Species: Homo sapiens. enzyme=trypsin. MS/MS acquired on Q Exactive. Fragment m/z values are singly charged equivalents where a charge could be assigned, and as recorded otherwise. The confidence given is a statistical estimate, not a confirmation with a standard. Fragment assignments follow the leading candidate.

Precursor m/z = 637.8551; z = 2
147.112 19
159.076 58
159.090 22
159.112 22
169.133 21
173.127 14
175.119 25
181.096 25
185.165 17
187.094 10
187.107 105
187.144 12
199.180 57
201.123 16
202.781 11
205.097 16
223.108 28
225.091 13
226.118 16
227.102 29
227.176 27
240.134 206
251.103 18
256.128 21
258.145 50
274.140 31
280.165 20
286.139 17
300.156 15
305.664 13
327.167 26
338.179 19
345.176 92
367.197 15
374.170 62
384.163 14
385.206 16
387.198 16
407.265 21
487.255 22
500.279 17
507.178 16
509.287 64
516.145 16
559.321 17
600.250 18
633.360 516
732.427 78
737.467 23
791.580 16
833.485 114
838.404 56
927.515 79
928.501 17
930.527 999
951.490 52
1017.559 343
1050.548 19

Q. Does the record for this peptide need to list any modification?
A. No reportable modification.

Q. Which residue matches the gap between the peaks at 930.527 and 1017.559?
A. The interval measures 87.032 and matches serine (S), residue mass 87.032.

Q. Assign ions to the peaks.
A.
mz,ion
147.112,y1+
159.076,b2+
159.112,SV-CO internal
173.127,TV-CO internal
187.107,SV internal
201.123,TV internal
227.102,PE internal
240.134,b3-H2O+
256.128,SVS-H2O internal
258.145,b3+
274.140,SVS internal
286.139,SPT internal
327.167,b4-H2O+
345.176,b4+
374.170,PEF internal
385.206,VSPT internal
407.265,y3+
487.255,PEFL internal
500.279,y9-H2O++
509.287,y9++
633.360,y5+
732.427,y6+
930.527,y8+
1017.559,y9+

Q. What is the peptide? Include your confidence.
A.
1. ASVSPTVPEFLK [secure, 99%]

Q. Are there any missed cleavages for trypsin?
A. None.